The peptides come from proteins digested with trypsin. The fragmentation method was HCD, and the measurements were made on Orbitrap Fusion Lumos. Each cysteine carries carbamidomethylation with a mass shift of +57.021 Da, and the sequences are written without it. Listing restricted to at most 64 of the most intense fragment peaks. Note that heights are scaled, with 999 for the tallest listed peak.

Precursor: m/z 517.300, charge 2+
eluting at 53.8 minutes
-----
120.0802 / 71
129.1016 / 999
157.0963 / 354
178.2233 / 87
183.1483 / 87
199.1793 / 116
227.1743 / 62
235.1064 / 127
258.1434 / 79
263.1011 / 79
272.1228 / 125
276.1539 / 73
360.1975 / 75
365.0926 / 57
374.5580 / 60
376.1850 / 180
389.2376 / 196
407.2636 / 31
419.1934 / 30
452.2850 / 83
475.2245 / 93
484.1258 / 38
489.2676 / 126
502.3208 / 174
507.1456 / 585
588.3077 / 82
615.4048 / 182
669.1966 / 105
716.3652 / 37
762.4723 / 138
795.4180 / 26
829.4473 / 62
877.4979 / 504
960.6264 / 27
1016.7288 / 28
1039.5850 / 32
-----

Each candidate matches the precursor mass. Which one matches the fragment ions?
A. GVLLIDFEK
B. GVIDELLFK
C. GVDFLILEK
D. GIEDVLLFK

Option C, GVDFLILEK.

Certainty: firm, 99%
Peak identities:
120.08	immonium F
129.10	a2
157.10	b2
199.18	LI-CO internal
227.17	LI internal
235.11	DF-CO internal
258.14	y2-H2O
263.10	DF internal
272.12	b3
276.15	y2
376.19	DFL internal
389.24	y3
419.19	b4
489.27	DFLI internal
502.32	y4
615.40	y5
762.47	y6
877.50	y7